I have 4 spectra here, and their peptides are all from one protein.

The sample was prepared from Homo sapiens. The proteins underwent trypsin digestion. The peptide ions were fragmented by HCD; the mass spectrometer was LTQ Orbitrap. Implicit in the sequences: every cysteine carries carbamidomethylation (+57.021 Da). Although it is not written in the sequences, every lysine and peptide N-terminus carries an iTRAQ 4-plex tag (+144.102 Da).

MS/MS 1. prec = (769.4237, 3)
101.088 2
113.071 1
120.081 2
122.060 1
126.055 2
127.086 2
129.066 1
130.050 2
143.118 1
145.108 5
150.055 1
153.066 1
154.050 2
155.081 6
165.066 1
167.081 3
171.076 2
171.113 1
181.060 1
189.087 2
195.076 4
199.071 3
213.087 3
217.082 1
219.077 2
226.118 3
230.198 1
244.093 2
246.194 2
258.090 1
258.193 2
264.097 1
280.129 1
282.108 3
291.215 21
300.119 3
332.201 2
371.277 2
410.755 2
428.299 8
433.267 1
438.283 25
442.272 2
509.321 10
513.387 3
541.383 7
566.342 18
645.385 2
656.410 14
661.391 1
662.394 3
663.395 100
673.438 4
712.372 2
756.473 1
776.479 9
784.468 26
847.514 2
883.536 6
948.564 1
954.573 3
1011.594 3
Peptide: IIGLDQVAGMSETALPGAFK (prob. 99%)
Interpreted peaks:
101.088 2 ?
113.071 1 ?
120.081 2 immonium F
122.060 1 ?
126.055 2 ?
127.086 2 internal PG-CO
129.066 1 internal AG
130.050 2 ?
143.118 1 internal IG-CO
145.108 5 tag ion
150.055 1 ?
153.066 1 ?
154.050 2 ?
155.081 6 internal PG
165.066 1 ?
167.081 3 ?
171.076 2 ?
171.113 1 internal IG
181.060 1 ?
189.087 2 internal SE-CO
195.076 4 ?
199.071 3 internal SE-H2O
213.087 3 ?
217.082 1 internal SE
219.077 2 ?
226.118 3 internal PGA
230.198 1 a1
244.093 2 internal DQ
246.194 2 ?
258.090 1 ?
258.193 2 b1
264.097 1 ?
280.129 1 ?
282.108 3 ?
291.215 21 y1
300.119 3 ?
332.201 2 y5(2+)
371.277 2 b2
410.755 2 ?
428.299 8 b3
433.267 1 ?
438.283 25 y2
442.272 2 ?
509.321 10 y3
513.387 3 a4
541.383 7 b4
566.342 18 y4
645.385 2 ?
656.410 14 b5
661.391 1 ?
662.394 3 ?
663.395 100 y5
673.438 4 ?
712.372 2 y13(2+)
756.473 1 a6
776.479 9 y6
784.468 26 b6
847.514 2 y7
883.536 6 b7
948.564 1 y8
954.573 3 b8
1011.594 3 b9

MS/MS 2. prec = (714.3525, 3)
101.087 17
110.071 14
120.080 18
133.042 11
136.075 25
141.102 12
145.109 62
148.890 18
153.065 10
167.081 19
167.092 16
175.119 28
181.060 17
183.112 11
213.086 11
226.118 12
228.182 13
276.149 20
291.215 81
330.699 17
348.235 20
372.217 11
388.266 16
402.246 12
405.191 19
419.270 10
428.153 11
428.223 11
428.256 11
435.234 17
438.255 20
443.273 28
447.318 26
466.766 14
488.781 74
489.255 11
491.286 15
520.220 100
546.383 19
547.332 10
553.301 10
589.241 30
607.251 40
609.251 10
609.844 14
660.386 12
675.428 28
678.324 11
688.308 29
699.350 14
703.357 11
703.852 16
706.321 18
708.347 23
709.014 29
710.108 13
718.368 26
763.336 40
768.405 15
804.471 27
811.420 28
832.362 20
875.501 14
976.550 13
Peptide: MEDSVGCLETAEEVKR (prob. 99%)
Interpreted peaks:
101.087 17 ?
110.071 14 ?
120.080 18 ?
133.042 11 immonium C(cam)
136.075 25 ?
141.102 12 ?
145.109 62 tag ion
148.890 18 ?
153.065 10 ?
167.081 19 ?
167.092 16 ?
175.119 28 y1
181.060 17 ?
183.112 11 ?
213.086 11 ?
226.118 12 ?
228.182 13 ?
276.149 20 b1
291.215 81 ?
330.699 17 ?
348.235 20 ?
372.217 11 ?
388.266 16 ?
402.246 12 ?
405.191 19 b2
419.270 10 ?
428.153 11 ?
428.223 11 ?
428.256 11 ?
435.234 17 ?
438.255 20 y6(2+)
443.273 28 ?
447.318 26 y2
466.766 14 ?
488.781 74 y7(2+)
489.255 11 ?
491.286 15 ?
520.220 100 b3
546.383 19 y3
547.332 10 ?
553.301 10 y8(2+)
589.241 30 b4-H2O
607.251 40 b4
609.251 10 ?
609.844 14 y9(2+)
660.386 12 ?
675.428 28 y4
678.324 11 a5
688.308 29 b5-H2O
699.350 14 ?
703.357 11 ?
703.852 16 ?
706.321 18 b5
708.347 23 prec-H2O(3+)
709.014 29 ?
710.108 13 ?
718.368 26 y11(2+)
763.336 40 b6
768.405 15 ?
804.471 27 y5
811.420 28 y13(2+)
832.362 20 ?
875.501 14 y6
976.550 13 y7

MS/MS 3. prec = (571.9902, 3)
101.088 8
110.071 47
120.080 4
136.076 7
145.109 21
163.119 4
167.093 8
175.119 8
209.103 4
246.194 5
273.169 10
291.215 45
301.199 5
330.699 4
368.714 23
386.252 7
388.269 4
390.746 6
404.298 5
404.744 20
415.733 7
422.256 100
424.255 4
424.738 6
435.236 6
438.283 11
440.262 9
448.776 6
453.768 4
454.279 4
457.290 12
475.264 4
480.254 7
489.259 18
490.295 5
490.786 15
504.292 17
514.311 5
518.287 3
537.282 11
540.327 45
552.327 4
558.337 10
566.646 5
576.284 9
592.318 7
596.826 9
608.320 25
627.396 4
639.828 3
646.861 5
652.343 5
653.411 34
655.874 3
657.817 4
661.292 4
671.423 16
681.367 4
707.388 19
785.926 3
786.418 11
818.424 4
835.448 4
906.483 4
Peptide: QIATLHAQVADMK (prob. 99%)
Interpreted peaks:
101.088 8 ?
110.071 47 immonium H
120.080 4 ?
136.076 7 ?
145.109 21 tag ion
163.119 4 ?
167.093 8 ?
175.119 8 ?
209.103 4 internal HA
246.194 5 ?
273.169 10 b1
291.215 45 y1
301.199 5 ?
330.699 4 ?
368.714 23 ?
386.252 7 b2
388.269 4 ?
390.746 6 ?
404.298 5 ?
404.744 20 b6(2+)
415.733 7 ?
422.256 100 y2
424.255 4 ?
424.738 6 ?
435.236 6 ?
438.283 11 ?
440.262 9 b7(2+)
448.776 6 ?
453.768 4 ?
454.279 4 ?
457.290 12 b3
475.264 4 ?
480.254 7 ?
489.259 18 ?
490.295 5 ?
490.786 15 ?
504.292 17 b8(2+)
514.311 5 ?
518.287 3 ?
537.282 11 y3
540.327 45 b4-H2O
552.327 4 ?
558.337 10 b4
566.646 5 ?
576.284 9 ?
592.318 7 ?
596.826 9 ?
608.320 25 y4
627.396 4 ?
639.828 3 ?
646.861 5 b11(2+)
652.343 5 ?
653.411 34 b5-H2O
655.874 3 ?
657.817 4 ?
661.292 4 ?
671.423 16 b5
681.367 4 ?
707.388 19 y5
785.926 3 ?
786.418 11 ?
818.424 4 y6-NH3
835.448 4 y6
906.483 4 y7

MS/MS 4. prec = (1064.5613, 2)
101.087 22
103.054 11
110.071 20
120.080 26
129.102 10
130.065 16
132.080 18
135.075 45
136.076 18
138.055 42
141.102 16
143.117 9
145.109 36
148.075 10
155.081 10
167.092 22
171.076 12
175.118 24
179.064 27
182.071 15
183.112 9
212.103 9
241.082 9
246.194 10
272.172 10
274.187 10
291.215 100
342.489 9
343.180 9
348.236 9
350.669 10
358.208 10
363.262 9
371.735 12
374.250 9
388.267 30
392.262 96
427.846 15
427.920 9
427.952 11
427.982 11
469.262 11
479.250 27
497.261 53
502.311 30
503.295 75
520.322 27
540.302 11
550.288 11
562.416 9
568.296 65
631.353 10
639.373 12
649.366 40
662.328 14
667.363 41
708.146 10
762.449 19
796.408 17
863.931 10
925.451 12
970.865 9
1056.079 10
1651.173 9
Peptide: HSQAVEELAEQLEQTK (prob. 99%)
Interpreted peaks:
101.087 22 ?
103.054 11 ?
110.071 20 immonium H
120.080 26 ?
129.102 10 ?
130.065 16 ?
132.080 18 ?
135.075 45 ?
136.076 18 ?
138.055 42 ?
141.102 16 ?
143.117 9 ?
145.109 36 tag ion
148.075 10 ?
155.081 10 ?
167.092 22 ?
171.076 12 ?
175.118 24 ?
179.064 27 ?
182.071 15 ?
183.112 9 ?
212.103 9 ?
241.082 9 ?
246.194 10 ?
272.172 10 ?
274.187 10 y1-NH3
291.215 100 y1
342.489 9 ?
343.180 9 ?
348.236 9 ?
350.669 10 ?
358.208 10 ?
363.262 9 ?
371.735 12 ?
374.250 9 y2-H2O
388.267 30 ?
392.262 96 y2
427.846 15 ?
427.920 9 ?
427.952 11 ?
427.982 11 ?
469.262 11 a3
479.250 27 b3-H2O
497.261 53 b3
502.311 30 y3-H2O
503.295 75 y3-NH3
520.322 27 y3
540.302 11 a4
550.288 11 b4-H2O
562.416 9 ?
568.296 65 b4
631.353 10 y4-H2O
639.373 12 a5
649.366 40 y4
662.328 14 ?
667.363 41 b5
708.146 10 ?
762.449 19 y5
796.408 17 b6
863.931 10 ?
925.451 12 b7
970.865 9 ?
1056.079 10 ?
1651.173 9 ?

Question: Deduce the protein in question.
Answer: Myosin-9 (MYH9, P35579).